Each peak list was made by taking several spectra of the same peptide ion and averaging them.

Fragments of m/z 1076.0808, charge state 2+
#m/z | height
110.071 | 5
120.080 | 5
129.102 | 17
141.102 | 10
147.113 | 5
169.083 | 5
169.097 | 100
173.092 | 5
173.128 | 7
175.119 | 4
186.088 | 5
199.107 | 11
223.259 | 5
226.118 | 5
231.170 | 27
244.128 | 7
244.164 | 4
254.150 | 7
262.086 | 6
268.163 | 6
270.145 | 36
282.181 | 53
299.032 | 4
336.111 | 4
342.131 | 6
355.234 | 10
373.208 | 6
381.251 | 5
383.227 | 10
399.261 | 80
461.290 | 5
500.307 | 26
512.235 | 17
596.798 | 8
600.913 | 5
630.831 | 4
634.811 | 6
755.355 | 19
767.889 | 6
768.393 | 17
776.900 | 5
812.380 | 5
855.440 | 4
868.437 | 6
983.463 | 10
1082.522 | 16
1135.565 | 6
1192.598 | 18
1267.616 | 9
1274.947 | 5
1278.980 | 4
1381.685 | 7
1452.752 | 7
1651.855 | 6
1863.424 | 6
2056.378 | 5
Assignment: DKPEDAVLDVQGIATVTPAIV - 99%
Modifications: none; Chemical formula: C95H159N23O33; Monoisotopic mass: 2150.1471 Da; Explained intensity: 58%; From protein: Acid stress chaperone HdeA (hdeA, P0AES9); Location: 64-84; Residues the ladder does not order: D1-K2, P3-V7, Q11-G12, I13-T15, P18-A19, I20-V21
Ions assigned:
mz,ion
231.170,y2
399.261,y4
500.307,y5
244.128,b2
755.355,b7
868.437,b8
983.463,b9
1082.522,b10
1267.616,b12
776.900,b15²⁺
1651.855,b16
381.251,y4-H2O
226.118,b2-H2O
1192.598,b11-H2O
596.798,b11-H2O²⁺
767.889,b15-H2O²⁺
768.393,b15-NH3²⁺
270.145,internal TPA
282.181,internal PAI
342.131,internal PED
373.208,internal ATVT
383.227,internal TPAI
512.235,internal PEDAV

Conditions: In terms of species, the sample is from Escherichia coli. Fragmentation was done with HCD.